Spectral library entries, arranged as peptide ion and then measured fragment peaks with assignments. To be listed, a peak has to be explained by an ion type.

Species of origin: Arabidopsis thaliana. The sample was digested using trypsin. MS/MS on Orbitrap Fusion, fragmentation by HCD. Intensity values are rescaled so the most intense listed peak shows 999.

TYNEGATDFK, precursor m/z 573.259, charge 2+
84.081 31 imm(K-NH3)
87.056 46 imm(N)
129.104 86 y1-H2O
130.088 29 y1-NH3
136.077 162 imm(Y)
147.115 93 y1
216.100 33 internal-NE-CO
237.127 999 a2
244.095 47 internal-NE
265.123 115 b2
278.118 31 internal-YN
294.186 175 y2
301.118 39 internal-NEG
379.167 39 b3
409.216 74 y3
510.266 73 y4
581.297 52 y5
638.325 238 y6
749.354 34 y7-H2O
767.370 129 y7
864.384 108 y8-NH3
881.416 434 y8
ID confidence: near certain, 99%

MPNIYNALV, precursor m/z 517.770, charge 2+
86.096 999 imm(L/I)
87.055 94 imm(N)
104.052 55 imm(M)
118.086 391 y1
136.076 143 imm(Y)
212.103 157 internal-PN
231.170 85 y2
325.187 200 internal-PNI
343.144 96 b3
349.150 50 internal-YNA
428.234 116 a4
456.229 201 b4
462.236 36 internal-IYNA
488.248 87 internal-PNIY
619.294 182 b5
673.332 216 internal-PNIYNA
716.302 72 b6-NH3
733.334 339 b6
787.339 110 b7-NH3
804.371 321 b7
ID confidence: near certain, 99%

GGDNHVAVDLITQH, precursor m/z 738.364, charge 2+
110.071 386 imm(H)
156.077 999 y1
252.109 49 internal-NH
266.126 136 y2-H2O
267.110 286 y2-NH3
284.137 103 y2
385.186 370 y3
399.226 81 internal-AVDL
453.186 324 a5
464.155 52 b5-NH3
481.182 378 b5
498.276 70 y4
552.255 284 a6
563.225 91 b6-NH3
566.814 57 y10^2+
580.251 487 b6
611.358 110 y5
634.270 55 b7-NH3
651.290 260 b7
726.383 89 y6
729.361 58 parent-H2O^2+
729.859 84 parent-NH3^2+
750.358 196 b8
825.456 79 y7
865.387 333 b9
896.491 289 y8
978.472 402 b10
995.562 122 y9
1063.556 50 a11
1091.558 192 b11
1174.592 114 b12-H2O
1192.603 59 b12
1320.672 61 b13
ID confidence: near certain, 99%

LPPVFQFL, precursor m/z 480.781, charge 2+
84.044 91 imm(Q-NH3)
86.096 329 imm(L/I)
101.071 103 imm(Q)
120.081 999 imm(F)
132.102 238 y1
169.134 46 internal-PV-CO
183.149 110 a2
197.129 62 internal-PV
211.145 111 b2
276.136 93 internal-FQ
279.171 189 y2
294.181 133 internal-PPV
389.218 50 y3-H2O
407.266 164 b4
441.251 140 internal-PPVF
472.256 55 internal-PVFQ
554.334 135 b5
569.312 185 internal-PPVFQ
654.397 116 a6
682.391 159 b6
716.378 55 internal-PPVFQF
829.463 53 b7
ID confidence: near certain, 98%